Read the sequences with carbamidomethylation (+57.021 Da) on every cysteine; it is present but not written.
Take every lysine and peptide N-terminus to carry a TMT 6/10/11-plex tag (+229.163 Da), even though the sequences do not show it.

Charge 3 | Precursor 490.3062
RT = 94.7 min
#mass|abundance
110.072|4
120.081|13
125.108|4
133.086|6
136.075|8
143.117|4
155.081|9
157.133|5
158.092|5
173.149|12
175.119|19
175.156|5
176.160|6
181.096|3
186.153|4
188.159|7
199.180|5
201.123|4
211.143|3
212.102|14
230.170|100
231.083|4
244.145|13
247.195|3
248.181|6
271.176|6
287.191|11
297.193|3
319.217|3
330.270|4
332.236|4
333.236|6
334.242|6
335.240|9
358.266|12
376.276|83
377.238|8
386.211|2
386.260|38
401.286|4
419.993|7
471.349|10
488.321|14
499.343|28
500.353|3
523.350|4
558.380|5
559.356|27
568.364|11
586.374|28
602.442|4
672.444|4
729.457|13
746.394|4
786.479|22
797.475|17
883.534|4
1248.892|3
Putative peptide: GVLSPGGLASLLR [99%]
Mods: only the fixed ones
Elemental formula: C63[13C]4H118N17[15N]O18
Mass error: -0.6 ppm
Intensity explained: 60%
Backbone bonds with an ion: 11 of 12
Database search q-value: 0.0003
Fragment assignments:
155.081 → int(PG)
158.092 → y1-17
175.119 → y1
201.123 → int(LS)
212.102 → int(PGG)
230.170 → tag ion
271.176 → y2-17
287.191 → b1
358.266 → a2
386.260 → b2
401.286 → y3
471.349 → a3
488.321 → y4
499.343 → b3
558.380 → a4
559.356 → y5
568.364 → b4-18
586.374 → b4
672.444 → y6
729.457 → y7
786.479 → y8
797.475 → b7
883.534 → y9

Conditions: Taxonomy: Canis lupus familiaris. Conditions of this sample: material: cerebrospinal fluid; multiplexed groups: intervertebral disc herniation and healthy control, with pooled internal standard. Cleaved with trypsin. Recorded on Q Exactive Plus.